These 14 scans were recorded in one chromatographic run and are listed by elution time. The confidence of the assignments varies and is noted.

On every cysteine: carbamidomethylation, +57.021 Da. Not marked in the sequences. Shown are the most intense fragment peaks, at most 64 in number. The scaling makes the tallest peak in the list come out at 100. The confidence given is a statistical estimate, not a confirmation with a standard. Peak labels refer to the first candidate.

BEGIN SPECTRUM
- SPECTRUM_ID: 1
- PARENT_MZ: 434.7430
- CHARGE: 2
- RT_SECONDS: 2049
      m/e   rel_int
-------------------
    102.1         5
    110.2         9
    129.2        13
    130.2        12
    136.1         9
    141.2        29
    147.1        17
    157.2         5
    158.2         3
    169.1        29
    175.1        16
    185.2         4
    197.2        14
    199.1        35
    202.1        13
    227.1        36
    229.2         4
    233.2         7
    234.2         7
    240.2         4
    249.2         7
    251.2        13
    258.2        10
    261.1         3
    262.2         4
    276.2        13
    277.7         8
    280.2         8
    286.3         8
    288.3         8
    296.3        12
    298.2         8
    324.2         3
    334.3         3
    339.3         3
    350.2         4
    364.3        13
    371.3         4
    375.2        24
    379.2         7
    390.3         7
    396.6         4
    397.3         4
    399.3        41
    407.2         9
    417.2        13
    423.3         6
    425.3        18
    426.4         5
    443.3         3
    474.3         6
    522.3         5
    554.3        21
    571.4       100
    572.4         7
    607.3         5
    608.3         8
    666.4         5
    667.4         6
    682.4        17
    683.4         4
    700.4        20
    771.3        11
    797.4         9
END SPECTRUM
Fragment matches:
y1 147.1
y2 276.2
y3 375.2
y4 474.3
y5 571.4
y5 2+ 286.3
y6 700.4
y7 797.4
y7 2+ 399.3
b2 169.1
b3 298.2
y1-H2O 129.2
y2-H2O 258.2
y5-NH3 554.3
y6-H2O 682.4
b3-H2O 280.2
a2 141.2
y5 iso1 572.4
Putative peptide: APEPVVEK (prob. 0.99)
Elemental formula: C39H65N9O13
Precursor error: +1.5 ppm
Bonds covered: 7 of 7
Protein: Uncharacterized protein (SPN3US_0039, G5DED2)
Measured neutral mass: 867.471 Da

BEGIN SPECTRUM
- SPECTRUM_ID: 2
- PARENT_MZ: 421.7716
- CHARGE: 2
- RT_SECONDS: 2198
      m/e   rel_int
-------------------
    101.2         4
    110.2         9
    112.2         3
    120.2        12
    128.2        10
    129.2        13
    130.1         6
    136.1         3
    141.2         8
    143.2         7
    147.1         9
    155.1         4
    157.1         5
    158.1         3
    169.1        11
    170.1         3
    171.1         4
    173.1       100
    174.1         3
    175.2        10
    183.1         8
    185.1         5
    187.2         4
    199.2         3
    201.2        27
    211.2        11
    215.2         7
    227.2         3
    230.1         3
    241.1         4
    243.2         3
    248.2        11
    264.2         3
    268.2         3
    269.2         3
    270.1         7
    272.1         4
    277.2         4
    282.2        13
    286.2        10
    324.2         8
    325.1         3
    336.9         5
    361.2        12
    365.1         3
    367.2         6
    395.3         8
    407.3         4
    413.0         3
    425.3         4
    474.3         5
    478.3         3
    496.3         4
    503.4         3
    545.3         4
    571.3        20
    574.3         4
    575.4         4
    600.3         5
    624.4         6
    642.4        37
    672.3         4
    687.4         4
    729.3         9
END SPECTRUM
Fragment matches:
y1 147.1
y2 248.2
y3 361.2
y4 474.3
y5 571.3
y5 2+ 286.2
y6 642.4
b2 201.2
b3 272.1
y1-H2O 129.2
y2-H2O 230.1
y6-H2O 624.4
b2-H2O 183.1
a2 173.1
Putative peptide: TVAPLLTK (prob. 0.99)
Elemental formula: C39H71N9O11
Precursor error: +1.6 ppm
Bonds covered: 6 of 7
Measured neutral mass: 841.529 Da

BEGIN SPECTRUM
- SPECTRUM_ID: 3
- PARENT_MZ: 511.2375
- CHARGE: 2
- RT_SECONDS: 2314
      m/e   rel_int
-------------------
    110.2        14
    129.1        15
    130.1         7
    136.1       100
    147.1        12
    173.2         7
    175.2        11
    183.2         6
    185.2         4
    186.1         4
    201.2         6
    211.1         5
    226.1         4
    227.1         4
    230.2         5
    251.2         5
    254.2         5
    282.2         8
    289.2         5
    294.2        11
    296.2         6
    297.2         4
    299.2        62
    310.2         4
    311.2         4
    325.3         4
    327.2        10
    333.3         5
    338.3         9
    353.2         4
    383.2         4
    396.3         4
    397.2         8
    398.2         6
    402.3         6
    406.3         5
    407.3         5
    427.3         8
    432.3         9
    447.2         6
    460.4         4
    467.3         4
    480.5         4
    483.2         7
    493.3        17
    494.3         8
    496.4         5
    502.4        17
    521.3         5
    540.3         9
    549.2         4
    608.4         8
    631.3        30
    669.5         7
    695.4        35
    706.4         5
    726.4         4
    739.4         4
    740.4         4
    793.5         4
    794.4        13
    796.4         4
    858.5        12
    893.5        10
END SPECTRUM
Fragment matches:
y1 147.1
y2 294.2
y3 407.3
y4 521.3
y5 608.4
y6 695.4
y7 858.5
b2 327.2
y1-H2O 129.1
b3-H2O 396.3
b4-H2O 483.2
a2 299.2
parent-H2O 2+ 502.4
Putative peptide: YYSSNLM[+15.9949]K (prob. 0.99)
Elemental formula: C45H68N10O15S
Precursor error: +1.8 ppm
Bonds covered: 7 of 7
Measured neutral mass: 1020.460 Da

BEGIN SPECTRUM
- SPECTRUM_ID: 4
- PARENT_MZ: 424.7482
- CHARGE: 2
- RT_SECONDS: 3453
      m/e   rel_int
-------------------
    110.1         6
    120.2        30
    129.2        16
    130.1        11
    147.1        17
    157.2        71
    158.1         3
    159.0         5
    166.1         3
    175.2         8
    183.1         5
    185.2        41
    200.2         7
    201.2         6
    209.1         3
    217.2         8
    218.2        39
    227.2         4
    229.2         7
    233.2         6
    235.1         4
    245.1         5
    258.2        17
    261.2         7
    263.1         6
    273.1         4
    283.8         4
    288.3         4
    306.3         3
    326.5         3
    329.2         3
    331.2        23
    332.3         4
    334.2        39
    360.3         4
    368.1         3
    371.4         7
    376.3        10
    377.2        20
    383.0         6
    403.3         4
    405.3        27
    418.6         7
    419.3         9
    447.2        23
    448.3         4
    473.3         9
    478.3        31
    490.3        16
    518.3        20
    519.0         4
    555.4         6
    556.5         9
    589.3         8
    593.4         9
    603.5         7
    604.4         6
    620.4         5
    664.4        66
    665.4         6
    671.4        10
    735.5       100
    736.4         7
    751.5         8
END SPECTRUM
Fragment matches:
y1 147.1
y2 218.2
y3 331.2
y4 478.3
y5 593.4
y6 664.4
y7 735.5
b2 185.2
b5 518.3
y1-H2O 129.2
y2-H2O 200.2
a2 157.2
a5 490.3
F immonium 120.2
y6 iso1 665.4
y7 iso1 736.4
Putative peptide: IAADFLAK (prob. 0.99)
Elemental formula: C40H65N9O11
Precursor error: +1.8 ppm
Bonds covered: 7 of 7
Measured neutral mass: 847.482 Da

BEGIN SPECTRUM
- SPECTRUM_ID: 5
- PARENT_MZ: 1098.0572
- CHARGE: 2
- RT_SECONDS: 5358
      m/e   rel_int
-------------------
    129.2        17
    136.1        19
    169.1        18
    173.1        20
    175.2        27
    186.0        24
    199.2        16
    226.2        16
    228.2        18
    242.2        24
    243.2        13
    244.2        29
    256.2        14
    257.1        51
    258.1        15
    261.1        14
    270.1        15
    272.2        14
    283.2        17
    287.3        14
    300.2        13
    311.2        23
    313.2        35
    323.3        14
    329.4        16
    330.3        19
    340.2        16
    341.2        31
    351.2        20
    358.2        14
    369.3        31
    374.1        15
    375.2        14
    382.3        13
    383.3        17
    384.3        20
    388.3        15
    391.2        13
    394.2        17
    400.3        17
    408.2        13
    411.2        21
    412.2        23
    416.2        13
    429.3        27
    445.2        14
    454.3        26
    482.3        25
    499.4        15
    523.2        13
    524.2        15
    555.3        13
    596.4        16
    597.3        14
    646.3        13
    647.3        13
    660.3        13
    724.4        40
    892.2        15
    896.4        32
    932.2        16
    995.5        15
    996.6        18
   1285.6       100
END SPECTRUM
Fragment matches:
y1 175.2
y4 524.2
y6 724.4
y8 896.4
y11 1285.6
b2 186.0
b3 257.1
b5 429.3
y2-H2O 256.2
b2-NH3 169.1
b4-NH3 311.2
b5-H2O 411.2
b5-NH3 412.2
a4 300.2
Y immonium 136.1
Putative peptide: GQAATPASLLPYEGDLSSYVR (prob. 0.90)
Elemental formula: C97H151N25O33
Precursor error: +4.2 ppm
Bonds covered: 8 of 20
Protein: Uncharacterized protein (SPN3US_0169, G5DER2)
Measured neutral mass: 2194.100 Da

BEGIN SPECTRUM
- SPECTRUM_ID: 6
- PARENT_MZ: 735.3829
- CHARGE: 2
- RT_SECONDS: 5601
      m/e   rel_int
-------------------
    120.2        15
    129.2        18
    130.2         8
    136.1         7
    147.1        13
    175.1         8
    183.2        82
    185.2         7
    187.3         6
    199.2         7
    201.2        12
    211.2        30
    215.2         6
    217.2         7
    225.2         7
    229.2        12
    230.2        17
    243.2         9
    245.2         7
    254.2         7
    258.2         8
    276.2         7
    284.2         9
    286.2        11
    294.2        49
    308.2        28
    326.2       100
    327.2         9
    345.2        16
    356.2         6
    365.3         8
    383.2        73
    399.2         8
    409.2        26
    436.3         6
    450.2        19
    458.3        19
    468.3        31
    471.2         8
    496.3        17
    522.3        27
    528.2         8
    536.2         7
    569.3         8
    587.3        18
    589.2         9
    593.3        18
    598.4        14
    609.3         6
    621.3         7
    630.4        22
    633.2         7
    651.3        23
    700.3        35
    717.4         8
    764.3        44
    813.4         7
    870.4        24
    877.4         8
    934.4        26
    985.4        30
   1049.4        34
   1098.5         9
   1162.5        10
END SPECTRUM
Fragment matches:
y1 147.1
y2 294.2
y3 409.2
y4 522.3
y5 651.3
y6 764.3
y6 2+ 383.2
y7 877.4
y8 934.4
y9 1049.4
y10 1162.5
y11 2+ 630.4
b2 211.2
b3 308.2
b5 536.2
b6 593.3
y2-H2O 276.2
y5-H2O 633.2
a2 183.2
Putative peptide: [-17.0265]-QVPLDGILELDM[+15.9949]K (prob. 0.99)
Elemental formula: C65H108N14O22S
Precursor error: +2.0 ppm
Bonds covered: 11 of 12
Protein: Uncharacterized protein (SPN3US_0127, G5DEM0)
Measured neutral mass: 1468.751 Da

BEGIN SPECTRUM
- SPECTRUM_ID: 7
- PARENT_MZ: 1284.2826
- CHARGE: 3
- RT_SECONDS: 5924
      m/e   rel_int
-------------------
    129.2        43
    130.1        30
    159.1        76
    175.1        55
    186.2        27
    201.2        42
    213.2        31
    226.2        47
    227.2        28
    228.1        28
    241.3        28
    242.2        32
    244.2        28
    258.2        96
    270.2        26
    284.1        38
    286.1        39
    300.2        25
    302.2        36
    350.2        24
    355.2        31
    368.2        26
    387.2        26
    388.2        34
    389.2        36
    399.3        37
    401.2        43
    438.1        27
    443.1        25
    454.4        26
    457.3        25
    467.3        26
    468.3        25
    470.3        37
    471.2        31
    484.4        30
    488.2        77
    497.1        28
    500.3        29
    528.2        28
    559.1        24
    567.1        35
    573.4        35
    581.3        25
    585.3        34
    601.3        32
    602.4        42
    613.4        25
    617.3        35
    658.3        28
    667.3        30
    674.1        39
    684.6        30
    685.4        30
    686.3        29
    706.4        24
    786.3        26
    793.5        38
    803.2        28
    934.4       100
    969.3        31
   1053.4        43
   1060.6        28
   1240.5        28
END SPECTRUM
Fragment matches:
y1 175.1
y3 389.2
y6 706.4
y7 793.5
y10 1060.6
b2 286.1
b3 401.2
b4 488.2
b5 601.3
a2 258.2
W immonium 159.1
Putative peptide: WVDSITEAWAMDNDAPKPYQAGTWGPVASVAM[+15.9949]ITR (prob. 0.90)
Elemental formula: C172H256N44O53S2
Precursor error: +3.3 ppm
Bonds covered: 9 of 34
Measured neutral mass: 3849.826 Da

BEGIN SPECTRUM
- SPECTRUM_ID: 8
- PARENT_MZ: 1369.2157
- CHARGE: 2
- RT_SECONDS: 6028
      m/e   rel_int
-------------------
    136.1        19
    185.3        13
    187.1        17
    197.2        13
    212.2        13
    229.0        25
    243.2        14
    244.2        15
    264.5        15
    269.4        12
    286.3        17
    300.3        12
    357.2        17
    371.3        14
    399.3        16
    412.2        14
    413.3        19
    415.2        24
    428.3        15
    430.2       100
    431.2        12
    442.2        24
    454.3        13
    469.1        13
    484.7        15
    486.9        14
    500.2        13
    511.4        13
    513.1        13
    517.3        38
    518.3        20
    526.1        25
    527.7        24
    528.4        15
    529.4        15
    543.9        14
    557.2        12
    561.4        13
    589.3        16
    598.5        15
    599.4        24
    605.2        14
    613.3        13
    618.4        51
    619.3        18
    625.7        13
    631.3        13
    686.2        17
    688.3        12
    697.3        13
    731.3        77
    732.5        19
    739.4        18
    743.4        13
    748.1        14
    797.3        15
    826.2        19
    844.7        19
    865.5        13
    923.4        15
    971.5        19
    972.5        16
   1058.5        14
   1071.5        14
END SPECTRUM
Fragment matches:
y4 430.2
y5 517.3
y6 618.4
y7 731.3
y10 1071.5
b2 187.1
b3 286.3
b4 415.2
b5 528.4
b6 599.4
b9 971.5
y4-H2O 412.2
y5-NH3 or a5 500.2
y4 iso1 431.2
y6 iso1 619.3
Putative peptide: GEVELAENEPVTIDAVNLIITSPEGK (prob. 0.90)
Elemental formula: C119H197N29O44
Precursor error: +3.6 ppm
Bonds covered: 11 of 25
Measured neutral mass: 2736.417 Da

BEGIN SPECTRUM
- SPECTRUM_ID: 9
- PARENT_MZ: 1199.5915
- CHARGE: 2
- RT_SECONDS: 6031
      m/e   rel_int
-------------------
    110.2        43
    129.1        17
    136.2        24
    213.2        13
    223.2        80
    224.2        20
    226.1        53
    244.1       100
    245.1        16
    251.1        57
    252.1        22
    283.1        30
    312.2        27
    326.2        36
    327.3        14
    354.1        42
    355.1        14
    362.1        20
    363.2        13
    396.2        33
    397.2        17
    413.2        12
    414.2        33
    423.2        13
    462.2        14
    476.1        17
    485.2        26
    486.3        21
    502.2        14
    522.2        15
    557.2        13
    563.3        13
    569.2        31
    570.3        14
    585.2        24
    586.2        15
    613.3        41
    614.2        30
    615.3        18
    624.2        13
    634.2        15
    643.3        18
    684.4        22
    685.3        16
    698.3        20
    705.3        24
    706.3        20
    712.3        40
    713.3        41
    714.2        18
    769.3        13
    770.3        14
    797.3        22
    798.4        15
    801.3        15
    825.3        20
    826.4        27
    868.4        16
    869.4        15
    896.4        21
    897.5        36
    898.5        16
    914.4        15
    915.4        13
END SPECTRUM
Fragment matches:
y2 244.1
y5 569.2
y6 698.3
y8 914.4
b7 801.3
y1-H2O 129.1
y2-H2O 226.1
y8-H2O 896.4
b4-NH3 502.2
a3 362.1
Y immonium 136.2
y5 iso1 570.3
Putative peptide: [-17.0265]-QDYEPQGASVTILVSEEPIDPK (prob. 0.60) or anything else (prob. 0.40)
Measured neutral mass: 2397.168 Da

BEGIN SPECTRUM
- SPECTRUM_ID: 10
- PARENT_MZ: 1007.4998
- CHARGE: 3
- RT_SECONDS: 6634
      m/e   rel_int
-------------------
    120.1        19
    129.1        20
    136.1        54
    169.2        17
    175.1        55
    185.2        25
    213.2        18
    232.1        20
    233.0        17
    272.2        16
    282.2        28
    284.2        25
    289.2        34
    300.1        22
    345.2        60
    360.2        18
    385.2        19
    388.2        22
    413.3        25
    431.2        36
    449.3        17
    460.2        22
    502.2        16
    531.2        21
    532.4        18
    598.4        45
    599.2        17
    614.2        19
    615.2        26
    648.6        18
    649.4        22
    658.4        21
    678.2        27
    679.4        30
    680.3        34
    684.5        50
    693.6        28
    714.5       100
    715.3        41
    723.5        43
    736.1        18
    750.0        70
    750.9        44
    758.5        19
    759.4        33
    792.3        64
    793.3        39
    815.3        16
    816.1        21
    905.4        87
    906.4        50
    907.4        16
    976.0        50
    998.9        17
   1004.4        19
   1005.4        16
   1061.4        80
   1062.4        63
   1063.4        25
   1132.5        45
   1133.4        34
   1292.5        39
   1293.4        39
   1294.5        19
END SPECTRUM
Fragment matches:
y1 175.1
y3 345.2
y4 460.2
y5 531.2
y6 678.2
y7 792.3
y8 905.4
y9 1004.4
y10 1061.4
y11 1132.5
y12 1292.5
b3 300.1
b4 413.3
b6 615.2
b12 2+ 598.4
b13 2+ 680.3
b14 2+ 723.5
b16 2+ 815.3
b3-H2O 282.2
b15-H2O 2+ 750.0
a3 272.2
a4 385.2
F immonium 120.1
Y immonium 136.1
y7 iso1 793.3
y8 iso1 906.4
y10 iso1 1062.4
y11 iso1 1133.4
y12 iso1 1293.4
Putative peptide: MPALMAGHSLGEYSALVCAGVINFADAVR (prob. 0.99)
Elemental formula: C132H210N36O39S3
Precursor error: +1.9 ppm
Bonds covered: 18 of 28
Measured neutral mass: 3019.478 Da

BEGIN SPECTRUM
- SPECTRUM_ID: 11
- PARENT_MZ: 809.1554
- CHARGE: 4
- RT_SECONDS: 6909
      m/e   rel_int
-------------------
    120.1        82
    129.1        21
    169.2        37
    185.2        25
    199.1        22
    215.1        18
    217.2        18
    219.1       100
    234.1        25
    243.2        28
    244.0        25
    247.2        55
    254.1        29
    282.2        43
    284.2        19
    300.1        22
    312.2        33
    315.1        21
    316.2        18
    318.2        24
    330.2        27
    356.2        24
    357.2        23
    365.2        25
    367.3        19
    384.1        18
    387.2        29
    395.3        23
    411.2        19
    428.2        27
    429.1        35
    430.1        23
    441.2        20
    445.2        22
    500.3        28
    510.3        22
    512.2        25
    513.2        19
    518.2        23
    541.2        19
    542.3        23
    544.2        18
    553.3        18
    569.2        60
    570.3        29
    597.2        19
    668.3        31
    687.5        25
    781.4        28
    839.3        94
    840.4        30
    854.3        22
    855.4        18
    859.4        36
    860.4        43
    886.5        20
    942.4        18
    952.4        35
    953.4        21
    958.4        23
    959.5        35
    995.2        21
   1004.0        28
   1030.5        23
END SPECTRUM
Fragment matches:
y2 234.1
y3 365.2
y4 512.2
y5 569.2
y6 668.3
y8 839.3
y9 952.4
y18 2+ 1004.0
b2 247.2
b3 318.2
b5 518.2
b5-H2O 500.3
b8-H2O 781.4
a2 219.1
F immonium 120.1
y5 iso1 570.3
y8 iso1 840.4
y9 iso1 953.4
Putative peptide: FVASLPALIDSIEQDGHTCNLIGNVGFMSK (prob. 0.90)
Elemental formula: C142H225N37O45S2
Precursor error: +0.9 ppm
Bonds covered: 11 of 29
Measured neutral mass: 3232.592 Da

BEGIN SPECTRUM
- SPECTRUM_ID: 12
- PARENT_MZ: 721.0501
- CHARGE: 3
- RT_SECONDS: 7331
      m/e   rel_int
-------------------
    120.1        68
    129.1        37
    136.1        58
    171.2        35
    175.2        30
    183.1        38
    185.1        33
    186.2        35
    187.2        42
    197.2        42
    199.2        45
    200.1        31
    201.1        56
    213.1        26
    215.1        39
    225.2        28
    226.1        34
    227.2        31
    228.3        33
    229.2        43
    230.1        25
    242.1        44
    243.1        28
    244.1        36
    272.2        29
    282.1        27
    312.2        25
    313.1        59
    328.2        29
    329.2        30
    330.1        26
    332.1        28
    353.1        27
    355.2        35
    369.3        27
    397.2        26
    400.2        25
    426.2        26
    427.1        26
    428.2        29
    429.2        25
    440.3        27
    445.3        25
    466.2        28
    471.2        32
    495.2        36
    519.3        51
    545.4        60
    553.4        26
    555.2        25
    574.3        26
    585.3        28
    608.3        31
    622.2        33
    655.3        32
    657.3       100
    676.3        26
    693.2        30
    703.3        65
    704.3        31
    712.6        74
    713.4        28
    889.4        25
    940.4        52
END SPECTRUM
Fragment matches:
y2 244.1
y5 622.2
b3 313.1
b4 428.2
b11 2+ 585.3
y1-H2O 129.1
y2-H2O 226.1
a4 400.2
Putative peptide: QAIDILEDLGTPCLIHQPK (prob. 0.70) or QAIEILDDLGTPCLIHQPK (prob. 0.15) or anything else (prob. 0.15)
The evidence is split between these peptides.
Measured neutral mass: 2160.128 Da

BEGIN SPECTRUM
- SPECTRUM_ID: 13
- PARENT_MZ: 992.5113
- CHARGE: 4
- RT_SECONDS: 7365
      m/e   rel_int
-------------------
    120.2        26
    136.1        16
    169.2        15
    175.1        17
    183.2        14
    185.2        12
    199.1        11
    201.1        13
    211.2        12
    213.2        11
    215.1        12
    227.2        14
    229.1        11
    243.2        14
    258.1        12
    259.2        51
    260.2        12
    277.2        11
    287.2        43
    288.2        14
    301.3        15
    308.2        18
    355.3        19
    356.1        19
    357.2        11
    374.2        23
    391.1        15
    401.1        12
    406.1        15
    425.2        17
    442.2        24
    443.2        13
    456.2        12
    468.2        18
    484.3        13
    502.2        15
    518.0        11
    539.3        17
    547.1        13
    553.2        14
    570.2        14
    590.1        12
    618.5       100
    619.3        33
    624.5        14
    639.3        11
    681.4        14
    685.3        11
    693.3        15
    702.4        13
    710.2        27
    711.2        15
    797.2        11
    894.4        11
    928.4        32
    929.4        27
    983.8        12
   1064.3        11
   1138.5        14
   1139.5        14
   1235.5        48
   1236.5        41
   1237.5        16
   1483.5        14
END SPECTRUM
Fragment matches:
y1 175.1
y4 442.2
y6 702.4
y8 928.4
y10 1138.5
y11 1235.5
y11 2+ 618.5
b5 547.1
b6 710.2
b9 1064.3
y4-NH3 425.2
y6-NH3 685.3
b4-H2O 401.1
b6-NH3 693.3
a4 391.1
Y immonium 136.1
b6 iso1 711.2
y11 iso1 1236.5
Putative peptide: AAFEQYPQEIASIIVEPVAGNMNCVPPLPEFLPGLR (prob. 0.90)
Elemental formula: C181H280N44O52S2
Precursor error: +2.6 ppm
Bonds covered: 9 of 35
Measured neutral mass: 3966.016 Da

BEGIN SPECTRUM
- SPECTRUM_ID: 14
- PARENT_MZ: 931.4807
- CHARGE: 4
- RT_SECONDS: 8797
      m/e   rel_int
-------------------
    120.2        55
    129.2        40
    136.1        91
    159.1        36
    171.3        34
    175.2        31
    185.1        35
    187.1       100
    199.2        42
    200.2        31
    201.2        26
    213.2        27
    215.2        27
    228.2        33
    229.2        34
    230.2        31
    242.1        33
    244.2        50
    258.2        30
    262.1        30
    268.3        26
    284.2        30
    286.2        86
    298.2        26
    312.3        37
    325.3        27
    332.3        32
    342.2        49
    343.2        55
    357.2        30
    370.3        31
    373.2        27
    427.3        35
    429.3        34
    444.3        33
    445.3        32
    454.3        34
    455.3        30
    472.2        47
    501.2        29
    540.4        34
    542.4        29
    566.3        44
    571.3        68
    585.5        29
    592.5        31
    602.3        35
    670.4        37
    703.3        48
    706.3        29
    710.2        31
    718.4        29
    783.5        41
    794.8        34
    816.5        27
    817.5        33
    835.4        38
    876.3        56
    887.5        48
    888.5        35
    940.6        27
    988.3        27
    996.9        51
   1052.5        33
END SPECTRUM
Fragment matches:
y2 244.2
y4 429.3
y4 2+ 215.2
y5 566.3
y6 703.3
y7 816.5
y8 887.5
y18 2+ 996.9
b2 187.1
b3 286.2
b4 343.2
b5 472.2
b6 571.3
b7 670.4
b8 783.5
y1-H2O 129.2
b4-H2O 325.3
a2 159.1
a3 258.2
F immonium 120.2
Y immonium 136.1
y8 iso1 888.5
Putative peptide: DAVGEVVLNNLYSQTQLQVSFGINM[+15.9949]VALHHGQPK (prob. 0.90)
Elemental formula: C164H260N46O51S
Precursor error: +1.4 ppm
Bonds covered: 14 of 33
Measured neutral mass: 3721.894 Da

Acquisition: organism=Salmonella phage SPN3US. Sample details: material: cells; medium: M9CA medium with glucose. Proteolytic enzyme: trypsin. Acquired on Orbitrap Fusion Lumos. Fragment m/z values are accurate only to about 0.5.